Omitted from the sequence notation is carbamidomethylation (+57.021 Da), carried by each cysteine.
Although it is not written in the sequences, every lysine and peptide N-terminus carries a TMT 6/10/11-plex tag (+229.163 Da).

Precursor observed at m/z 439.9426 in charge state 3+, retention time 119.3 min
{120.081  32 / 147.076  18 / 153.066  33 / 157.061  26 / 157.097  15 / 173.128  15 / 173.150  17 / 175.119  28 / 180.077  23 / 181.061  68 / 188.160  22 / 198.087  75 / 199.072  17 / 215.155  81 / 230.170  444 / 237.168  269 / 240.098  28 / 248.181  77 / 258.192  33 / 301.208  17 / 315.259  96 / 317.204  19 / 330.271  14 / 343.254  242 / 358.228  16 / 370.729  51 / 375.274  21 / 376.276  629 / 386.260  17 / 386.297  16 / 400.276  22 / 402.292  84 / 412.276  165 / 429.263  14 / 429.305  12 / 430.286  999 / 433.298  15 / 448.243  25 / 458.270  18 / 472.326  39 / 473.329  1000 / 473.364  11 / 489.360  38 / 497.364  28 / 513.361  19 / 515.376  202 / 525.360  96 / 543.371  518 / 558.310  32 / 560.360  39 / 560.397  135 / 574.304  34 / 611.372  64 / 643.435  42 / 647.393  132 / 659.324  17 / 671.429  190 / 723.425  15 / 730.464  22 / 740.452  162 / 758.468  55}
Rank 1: LSIQSSPK
Match confidence: 99%
Share of listed intensity explained: 80% | Cleavages seen: 7 of 7 | From protein: Coagulation factor XIII A chain (F13A1, P00488) | Residues: 145-152 | Species: Homo sapiens | Precursor neutral mass: 1316.806 Da | Order taken from the database: none
Fragment assignments:
| m/z | ion |
|---|---|
| 230.17 | intact tag |
| 237.17 | y(2)(2+) |
| 315.26 | a(1) |
| 343.25 | b(1) |
| 376.28 | y(1) |
| 402.29 | a(2) |
| 412.28 | b(2)-H2O |
| 430.29 | b(2) |
| 473.33 | y(2) |
| 515.38 | a(3) |
| 525.36 | b(3)-H2O |
| 543.37 | b(3) |
| 560.36 | y(3) |
| 643.44 | a(4) |
| 647.39 | y(4) |
| 671.43 | b(4) |
| 730.46 | a(5) |
| 740.45 | b(5)-H2O |
| 758.47 | b(5) |

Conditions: Sample source (organism): Homo sapiens. The sample: material: lung tissue; clinical group: never-smoker lung adenocarcinoma without EGFR or ALK alteration; extract: tryptic peptides, high-pH reversed-phase fraction, global proteome; fraction: 19. Digestion: trypsin. Data were collected with HCD fragmentation on Q Exactive.